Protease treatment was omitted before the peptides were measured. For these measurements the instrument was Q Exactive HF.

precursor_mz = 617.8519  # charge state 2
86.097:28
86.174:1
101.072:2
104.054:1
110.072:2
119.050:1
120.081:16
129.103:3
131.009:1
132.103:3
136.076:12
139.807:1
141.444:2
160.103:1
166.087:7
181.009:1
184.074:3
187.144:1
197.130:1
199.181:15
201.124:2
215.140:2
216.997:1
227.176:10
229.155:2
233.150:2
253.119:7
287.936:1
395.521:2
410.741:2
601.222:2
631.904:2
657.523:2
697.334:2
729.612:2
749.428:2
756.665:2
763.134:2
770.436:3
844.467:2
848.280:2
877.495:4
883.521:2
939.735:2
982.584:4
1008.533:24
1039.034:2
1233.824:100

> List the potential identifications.
LLMQQRLVSF
Probability correct: 99%
Other possibilities: none

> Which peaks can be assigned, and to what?
immonium L/I at 86.097, y8 at 1008.533, immonium F at 120.081, a2 at 199.181, b2 at 227.176, y1 at 166.087, y2 at 253.119, y7 at 877.495, b8 at 982.584, b6 at 770.436, y6 at 749.428, b7 at 883.521, immonium Q at 101.072, immonium M at 104.054